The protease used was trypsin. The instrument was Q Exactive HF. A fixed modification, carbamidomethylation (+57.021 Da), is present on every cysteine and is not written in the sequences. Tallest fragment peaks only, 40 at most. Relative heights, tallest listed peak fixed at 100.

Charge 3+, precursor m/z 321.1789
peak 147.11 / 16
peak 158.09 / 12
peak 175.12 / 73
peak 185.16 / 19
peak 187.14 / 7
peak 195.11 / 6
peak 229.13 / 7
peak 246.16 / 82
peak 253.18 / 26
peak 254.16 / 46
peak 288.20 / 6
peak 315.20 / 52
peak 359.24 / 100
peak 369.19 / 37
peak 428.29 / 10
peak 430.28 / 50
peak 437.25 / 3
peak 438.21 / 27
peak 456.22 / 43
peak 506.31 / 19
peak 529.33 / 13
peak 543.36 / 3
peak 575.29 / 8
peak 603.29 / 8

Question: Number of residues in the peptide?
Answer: 8 amino acid residues.

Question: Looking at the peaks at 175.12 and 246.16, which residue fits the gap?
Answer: The separation is 71.04, consistent with alanine (A) at residue mass 71.04.

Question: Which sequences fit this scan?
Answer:
* RPN(+0.98)SFLAR (high)

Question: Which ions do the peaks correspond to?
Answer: y_1-NH3 = 158.09, y_1 = 175.12, y_2-NH3 = 229.13, y_2 = 246.16, b_2 = 254.16, y_3 = 359.24, b_3 = 369.19, b_4-H2O = 438.21, b_4 = 456.22, y_4 = 506.31, a_5 = 575.29, b_5 = 603.29